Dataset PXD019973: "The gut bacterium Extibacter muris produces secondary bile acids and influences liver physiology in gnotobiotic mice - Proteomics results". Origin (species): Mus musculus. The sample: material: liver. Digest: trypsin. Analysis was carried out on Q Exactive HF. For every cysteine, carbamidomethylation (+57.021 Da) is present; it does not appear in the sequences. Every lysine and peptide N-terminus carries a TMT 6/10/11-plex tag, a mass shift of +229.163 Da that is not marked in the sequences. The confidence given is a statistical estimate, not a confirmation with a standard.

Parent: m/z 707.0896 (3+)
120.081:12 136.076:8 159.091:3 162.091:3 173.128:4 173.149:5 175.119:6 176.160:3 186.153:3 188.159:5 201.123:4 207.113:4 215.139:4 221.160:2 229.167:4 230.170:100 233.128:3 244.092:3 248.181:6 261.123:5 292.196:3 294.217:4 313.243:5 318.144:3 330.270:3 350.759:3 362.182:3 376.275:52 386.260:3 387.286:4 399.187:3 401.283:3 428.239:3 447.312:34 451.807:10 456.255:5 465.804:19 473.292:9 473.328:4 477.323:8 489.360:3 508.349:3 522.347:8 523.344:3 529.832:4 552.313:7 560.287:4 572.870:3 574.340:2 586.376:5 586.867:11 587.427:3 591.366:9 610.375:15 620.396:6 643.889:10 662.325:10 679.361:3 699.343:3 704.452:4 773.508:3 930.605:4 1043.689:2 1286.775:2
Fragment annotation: 230.170 (whole tag), 294.217 (b1 2+), 350.759 (b2 2+), 376.275 (y1), 401.283 (b3 2+), 465.804 (b4 2+), 477.323 (y2), 522.347 (b5 2+), 574.340 (y3-NH3), 586.867 (b6 2+), 587.427 (b1), 591.366 (y3), 643.889 (b7 2+), 704.452 (y4), 930.605 (b4), 1043.689 (b5), 1286.775 (b7)
Shortlist: {"KLTELENELNTK": 0.99}
Calculated monoisotopic mass: 2118.2505 Da | Precursor mass error: -1.6 ppm | Bond coverage: 11 of 11 | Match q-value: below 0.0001 | From protein: Afadin (Afdn, Q9QZQ1) | Location: 1809-1820